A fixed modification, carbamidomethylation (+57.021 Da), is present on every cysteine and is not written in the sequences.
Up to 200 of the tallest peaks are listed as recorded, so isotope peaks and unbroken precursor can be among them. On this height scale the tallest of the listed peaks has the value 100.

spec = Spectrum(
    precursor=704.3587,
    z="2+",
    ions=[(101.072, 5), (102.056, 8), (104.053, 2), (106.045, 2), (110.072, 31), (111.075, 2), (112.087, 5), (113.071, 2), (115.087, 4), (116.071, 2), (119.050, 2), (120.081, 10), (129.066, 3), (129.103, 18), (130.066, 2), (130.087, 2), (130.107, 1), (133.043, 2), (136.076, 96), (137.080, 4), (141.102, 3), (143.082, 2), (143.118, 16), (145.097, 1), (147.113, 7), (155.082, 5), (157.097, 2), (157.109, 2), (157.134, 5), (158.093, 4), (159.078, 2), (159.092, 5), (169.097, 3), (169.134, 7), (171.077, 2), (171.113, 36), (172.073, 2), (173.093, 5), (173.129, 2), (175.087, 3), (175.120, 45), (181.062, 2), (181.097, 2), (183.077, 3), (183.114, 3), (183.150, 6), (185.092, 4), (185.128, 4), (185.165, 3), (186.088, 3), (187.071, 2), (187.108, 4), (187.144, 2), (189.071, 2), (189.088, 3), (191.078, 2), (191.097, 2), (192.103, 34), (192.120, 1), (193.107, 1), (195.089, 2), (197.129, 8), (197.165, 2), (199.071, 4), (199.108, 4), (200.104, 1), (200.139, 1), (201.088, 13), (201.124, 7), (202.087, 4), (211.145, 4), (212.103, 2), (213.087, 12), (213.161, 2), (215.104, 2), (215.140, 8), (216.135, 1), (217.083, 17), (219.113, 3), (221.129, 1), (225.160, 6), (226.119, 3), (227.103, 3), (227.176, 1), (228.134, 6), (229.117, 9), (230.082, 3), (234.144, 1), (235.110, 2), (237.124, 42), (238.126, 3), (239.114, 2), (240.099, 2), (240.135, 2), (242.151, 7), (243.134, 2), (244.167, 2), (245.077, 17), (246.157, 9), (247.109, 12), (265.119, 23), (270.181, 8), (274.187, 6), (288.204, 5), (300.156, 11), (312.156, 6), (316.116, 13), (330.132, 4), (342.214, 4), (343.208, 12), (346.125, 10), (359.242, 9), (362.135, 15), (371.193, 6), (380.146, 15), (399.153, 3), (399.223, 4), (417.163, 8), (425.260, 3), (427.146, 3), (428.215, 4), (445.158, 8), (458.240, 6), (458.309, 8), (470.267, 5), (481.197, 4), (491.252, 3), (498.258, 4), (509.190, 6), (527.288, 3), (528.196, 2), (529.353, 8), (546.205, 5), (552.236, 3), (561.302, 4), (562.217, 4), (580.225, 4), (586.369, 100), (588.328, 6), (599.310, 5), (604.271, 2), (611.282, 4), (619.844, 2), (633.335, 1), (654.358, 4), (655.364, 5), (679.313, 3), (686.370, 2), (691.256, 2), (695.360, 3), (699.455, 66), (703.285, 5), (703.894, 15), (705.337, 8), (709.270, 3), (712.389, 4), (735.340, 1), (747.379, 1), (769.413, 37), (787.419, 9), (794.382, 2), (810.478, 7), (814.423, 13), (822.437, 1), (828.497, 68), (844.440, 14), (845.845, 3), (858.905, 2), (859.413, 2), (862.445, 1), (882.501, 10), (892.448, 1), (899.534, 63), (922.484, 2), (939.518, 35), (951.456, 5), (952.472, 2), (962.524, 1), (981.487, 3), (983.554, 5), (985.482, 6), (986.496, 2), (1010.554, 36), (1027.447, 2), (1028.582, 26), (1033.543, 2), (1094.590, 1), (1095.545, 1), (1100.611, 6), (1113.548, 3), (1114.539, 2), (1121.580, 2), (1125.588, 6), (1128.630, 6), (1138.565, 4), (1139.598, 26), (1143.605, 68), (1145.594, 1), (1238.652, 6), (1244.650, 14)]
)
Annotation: 175.12 -> y1 +R; 246.16 -> y2 +A; 359.24 -> y3 +L; 458.31 -> y4 +V; 529.35 -> y5 +A; 586.37 -> y6 +G; 699.46 -> y7 +I; 828.50 -> y8 +E; 899.53 -> y9 +A; 1028.58 -> y10 +E; 1143.61 -> y11 +D; 1244.65 -> y12 +T; 265.12 -> b2 +YT; 380.15 -> b3 +D; 509.19 -> b4 +E; 580.23 -> b5 +A; 709.27 -> b6 +E; 157.11 -> y1-H2O; 158.09 -> y1-NH3; 342.21 -> y3-NH3; 882.50 -> y9-NH3; 1125.59 -> y11-H2O; 247.11 -> b2-H2O; 362.14 -> b3-H2O; 562.22 -> b5-H2O; 691.26 -> b6-H2O; 237.12 -> a2; 481.20 -> a4; 552.24 -> a5; 695.36 -> precursor-H2O++; 101.07 -> int GA-CO; 129.07 -> int GA; 143.12 -> int IG-CO; 157.13 -> int LA-CO; 171.11 -> int IG; 173.09 -> int EA-CO; 183.08 -> int EA-H2O; 185.13 -> int LA; 185.17 -> int VL-CO; 189.09 -> int TD-CO; 199.07 -> int TD-H2O; 201.09 -> int EA; 213.16 -> int VL; 215.14 -> int EI-CO; 217.08 -> int TD; 228.13 -> int GAV; 242.15 -> int IGA; 243.13 -> int EI; 245.08 -> int DE; 300.16 -> int EIG; 316.12 -> int DEA; 330.13 -> int EAE; 346.13 -> int TDE; 371.19 -> int AEIG; 417.16 -> int TDEA; 445.16 -> int DEAE; 102.06 -> imm E; 112.09 -> imm R-NH3; 136.08 -> imm Y; 137.08 -> imm Y M+1; 238.13 -> a2 M+1
Candidate: YTDEAEIGAVLAR
Probability correct: 99%
Theoretical neutral mass: 1406.7042 Da
Precursor mass error: -0.9 ppm
Backbone bonds with an ion: 12 of 12
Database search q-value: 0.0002
Organism: Streptomyces rimosus
Measured neutral mass: 1406.703 Da

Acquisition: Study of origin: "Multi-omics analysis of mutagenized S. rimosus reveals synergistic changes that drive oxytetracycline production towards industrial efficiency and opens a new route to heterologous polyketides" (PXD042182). The biological material was derived from Streptomyces rimosus subsp. rimosus. Experimental condition: material: cells. Protein cleavage by trypsin. MS instrument: Q Exactive HF. Note that fragments of known charge are reported as if singly charged.